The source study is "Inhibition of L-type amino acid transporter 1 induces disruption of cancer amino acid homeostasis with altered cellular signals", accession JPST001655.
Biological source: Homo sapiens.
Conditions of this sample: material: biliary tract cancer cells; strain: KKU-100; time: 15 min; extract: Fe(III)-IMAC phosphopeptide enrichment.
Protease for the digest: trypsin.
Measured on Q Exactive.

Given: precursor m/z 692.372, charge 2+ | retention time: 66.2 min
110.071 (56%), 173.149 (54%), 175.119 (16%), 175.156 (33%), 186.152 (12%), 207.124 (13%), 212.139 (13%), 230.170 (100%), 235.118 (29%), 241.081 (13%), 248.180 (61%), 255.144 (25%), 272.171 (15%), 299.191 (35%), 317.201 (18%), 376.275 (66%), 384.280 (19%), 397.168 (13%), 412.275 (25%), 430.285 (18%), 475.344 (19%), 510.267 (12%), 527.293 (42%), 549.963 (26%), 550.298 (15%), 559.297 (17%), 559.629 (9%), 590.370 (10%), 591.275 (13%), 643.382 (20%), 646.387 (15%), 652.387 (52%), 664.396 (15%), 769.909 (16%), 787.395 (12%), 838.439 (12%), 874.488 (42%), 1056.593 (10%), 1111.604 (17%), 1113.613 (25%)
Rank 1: [TMT6plex]-S[Phospho]LPHLPGTPR
Match probability: 99%
Modifications: a TMT 6/10/11-plex tag on the N-terminus and phosphorylation on S1
Molecular formula: C56[13C]4H100N16[15N]O18P
Explained intensity: 37%
Bonds covered: 5 of 9
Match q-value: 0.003
Taxon: Homo sapiens
Order taken from the database: P3-L5, P6-T8
Fragment annotation:
110.071 (56%) (immonium H), 173.149 (54%) (unassigned), 175.119 (16%) (y1), 175.156 (33%) (unassigned), 186.152 (12%) (unassigned), 207.124 (13%) (unassigned), 212.139 (13%) (unassigned), 230.170 (100%) (cleaved tag), 235.118 (29%) (unassigned), 241.081 (13%) (unassigned), 248.180 (61%) (unassigned), 255.144 (25%) (y2-NH3), 272.171 (15%) (y2), 299.191 (35%) (unassigned), 317.201 (18%) (unassigned), 376.275 (66%) (unassigned), 384.280 (19%) (unassigned), 397.168 (13%) (b1), 412.275 (25%) (b2-H3PO4), 430.285 (18%) (unassigned), 475.344 (19%) (unassigned), 510.267 (12%) (y5-NH3), 527.293 (42%) (y5), 549.963 (26%) (unassigned), 550.298 (15%) (unassigned), 559.297 (17%) (unassigned), 559.629 (9%) (unassigned), 590.370 (10%) (unassigned), 591.275 (13%) (unassigned), 643.382 (20%) (parent-H3PO4++), 646.387 (15%) (b4-H3PO4), 652.387 (52%) (unassigned), 664.396 (15%) (unassigned), 769.909 (16%) (unassigned), 787.395 (12%) (unassigned), 838.439 (12%) (unassigned), 874.488 (42%) (y8), 1056.593 (10%) (unassigned), 1111.604 (17%) (unassigned), 1113.613 (25%) (unassigned)